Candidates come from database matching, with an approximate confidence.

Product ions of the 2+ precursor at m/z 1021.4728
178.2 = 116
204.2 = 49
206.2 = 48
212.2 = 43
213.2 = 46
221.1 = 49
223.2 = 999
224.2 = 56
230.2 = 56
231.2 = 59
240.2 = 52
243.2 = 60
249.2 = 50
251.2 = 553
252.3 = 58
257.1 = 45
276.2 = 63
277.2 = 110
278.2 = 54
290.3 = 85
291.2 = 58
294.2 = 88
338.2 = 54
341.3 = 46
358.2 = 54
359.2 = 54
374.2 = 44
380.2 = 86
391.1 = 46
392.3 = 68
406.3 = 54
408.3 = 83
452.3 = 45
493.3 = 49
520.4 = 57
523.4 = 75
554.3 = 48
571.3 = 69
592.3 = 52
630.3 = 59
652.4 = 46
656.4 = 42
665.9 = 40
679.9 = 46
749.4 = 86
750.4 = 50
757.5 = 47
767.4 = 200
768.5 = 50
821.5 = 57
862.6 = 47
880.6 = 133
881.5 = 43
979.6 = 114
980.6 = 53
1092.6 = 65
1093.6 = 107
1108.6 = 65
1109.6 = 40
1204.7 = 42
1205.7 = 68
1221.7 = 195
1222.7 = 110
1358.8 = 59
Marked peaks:
ion	m/z
y2	294.2
y3	408.3
y4	571.3
y6	821.5
b2	251.2
b3	338.2
b4	452.3
b5	523.4
b6	652.4
b7	767.4
b8	880.6
b9	979.6
b10	1093.6
b11	1221.7
b12	1358.8
y2-H2O	276.2
y2-NH3	277.2
y3-NH3	391.1
y4-NH3	554.3
b7-H2O	749.4
b8-H2O	862.6
b11-NH3	1204.7
a2	223.2
b7 iso1	768.5
b8 iso1	881.5
b9 iso1	980.6
b11 iso1	1222.7
ID: HISNAEDIVNQHIYNQM[+15.9949]
Estimated probability: 99%
Molecular formula: C86H132N26O30S | Precursor error: -0.6 ppm | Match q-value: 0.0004 | Observed mass: 2040.931 Da | Peptide ends: one end was not made by the enzyme

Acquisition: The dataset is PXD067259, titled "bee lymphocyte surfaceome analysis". Sample source (organism): Apis mellifera. Experimental condition: material: hemocytes; extract: cell-surface tryptic shaving peptides. The proteins were cleaved with trypsin. MS instrument: Orbitrap Exploris 240 | fragmentation: HCD. The fragment scans are low resolution (about ±0.5 m/z).